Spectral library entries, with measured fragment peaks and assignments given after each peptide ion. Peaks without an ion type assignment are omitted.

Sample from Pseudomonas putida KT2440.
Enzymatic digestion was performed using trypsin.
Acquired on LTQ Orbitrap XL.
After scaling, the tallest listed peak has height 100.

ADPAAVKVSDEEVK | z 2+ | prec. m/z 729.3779
636.343 <100> (y12++)
129.102 <32> (y1-H2O)
147.113 <20> (y1)
240.134 <19> (int PAA)
246.181 <19> (y2)
933.481 <19> (y8)
426.197 <15> (b5)
1032.550 <14> (y9)
805.390 <13> (y7)
187.070 <9> (b2)
169.096 <6> (int PA)
525.266 <6> (b6)
706.322 <5> (y6)
339.203 <5> (int PAAV)
130.086 <3> (y1-NH3)
720.380 <3> (prec-H2O++)
355.162 <2> (b4)
Assignment confidence: 0.99